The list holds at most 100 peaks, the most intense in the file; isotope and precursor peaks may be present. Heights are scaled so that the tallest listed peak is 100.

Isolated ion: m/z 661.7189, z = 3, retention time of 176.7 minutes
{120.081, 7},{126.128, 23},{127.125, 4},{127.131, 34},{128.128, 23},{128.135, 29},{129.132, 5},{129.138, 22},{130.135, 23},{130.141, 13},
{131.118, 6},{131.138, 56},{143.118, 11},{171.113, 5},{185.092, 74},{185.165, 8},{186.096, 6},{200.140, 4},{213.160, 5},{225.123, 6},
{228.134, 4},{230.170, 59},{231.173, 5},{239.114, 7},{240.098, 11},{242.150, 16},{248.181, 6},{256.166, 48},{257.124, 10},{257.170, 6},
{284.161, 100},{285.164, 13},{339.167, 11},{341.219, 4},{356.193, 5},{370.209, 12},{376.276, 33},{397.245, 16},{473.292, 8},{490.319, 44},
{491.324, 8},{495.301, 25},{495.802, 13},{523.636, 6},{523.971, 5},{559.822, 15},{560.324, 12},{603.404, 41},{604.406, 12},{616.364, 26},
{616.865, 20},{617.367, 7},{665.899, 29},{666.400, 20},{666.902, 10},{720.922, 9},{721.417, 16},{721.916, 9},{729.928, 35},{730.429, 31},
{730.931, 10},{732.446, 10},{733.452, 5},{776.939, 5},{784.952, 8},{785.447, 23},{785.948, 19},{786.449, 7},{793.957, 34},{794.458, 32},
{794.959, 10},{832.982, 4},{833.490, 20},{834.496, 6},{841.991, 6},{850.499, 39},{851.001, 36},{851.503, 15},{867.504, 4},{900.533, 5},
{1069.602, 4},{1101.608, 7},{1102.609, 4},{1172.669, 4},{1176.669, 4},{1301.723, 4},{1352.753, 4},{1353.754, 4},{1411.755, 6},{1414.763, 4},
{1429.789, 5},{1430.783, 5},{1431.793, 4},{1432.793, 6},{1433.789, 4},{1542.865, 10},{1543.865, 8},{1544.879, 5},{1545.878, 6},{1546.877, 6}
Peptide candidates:
  (+42.01)-AAVLQQVLERTELNK(+229.16) (99%)
Molecular formula: C84[13C]4H152N23[15N]O27; Theoretical neutral mass: 1982.1363 Da; Error: -0.7 ppm; Matched intensity: 89%; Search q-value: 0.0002; Protein match: Nucleoprotein TPR (TPR, P12270); Species: Homo sapiens; Precursor neutral mass: 1982.135 Da
Matched peaks: y1 = 376.276 | y2 = 490.319 | y3 = 603.404 | y4 = 732.446 | y5 = 833.490 | y6^2 = 495.301 | y7^2 = 559.822 | y8^2 = 616.364 | y9^2 = 665.899 | y10^2 = 729.928 | y11^2 = 793.957 | y12^2 = 850.499 | b2 = 185.092 | b3 = 284.161 | b4 = 397.245 | y2-17 = 473.292 | y7-17 = 1101.608 | y10-18^2 = 720.922 | y10-17^2 = 721.417 | y11-18^2 = 784.952 | y11-17^2 = 785.447 | y12-17^2 = 841.991 | a3 = 256.166 | int. AV-28 = 143.118 | int. AV = 171.113 | int. VL-28 = 185.165 | int. QV-28 = 200.140 | int. VL = 213.160 | int. QV = 228.134 | int. LQ = 242.150 | int. QQ = 257.124 | int. VLQ = 341.219 | int. QQV = 356.193 | int. LQQ = 370.209 | whole tag = 230.170 | reporter ion = 126.128 | reporter ion = 127.125 | reporter ion = 127.131 | reporter ion = 128.128 | reporter ion = 128.135 | reporter ion = 129.132 | reporter ion = 129.138 | reporter ion = 130.135 | reporter ion = 130.141 | reporter ion = 131.138 | b2 M+1 = 186.096 | whole tag M+1 = 231.173 | a3 M+1 = 257.170 | b3 M+1 = 285.164 | y2 M+1 = 491.324 | y6^2 M+1 = 495.802 | y7^2 M+1 = 560.324 | y3 M+1 = 604.406 | y8^2 M+1 = 616.865 | y8^2 M+2 = 617.367 | y9^2 M+1 = 666.400 | y9^2 M+2 = 666.902 | y10-17^2 M+1 = 721.916 | y10^2 M+1 = 730.429 | y10^2 M+2 = 730.931 | y4 M+1 = 733.452 | y11-17^2 M+1 = 785.948 | y11-17^2 M+2 = 786.449 | y11^2 M+1 = 794.458 | y11^2 M+2 = 794.959 | y5 M+1 = 834.496 | y12^2 M+1 = 851.001 | y12^2 M+2 = 851.503 | y7-17 M+1 = 1102.609

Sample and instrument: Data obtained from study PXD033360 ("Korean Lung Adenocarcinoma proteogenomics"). Organism(s): Homo sapiens. Conditions of this sample: material: lung tissue; clinical group: never-smoker lung adenocarcinoma without EGFR or ALK alteration; extract: tryptic peptides, high-pH reversed-phase fraction, global proteome; fraction: 4. Proteins were proteolysed with trypsin. Note that the data were acquired on Q Exactive with HCD fragmentation.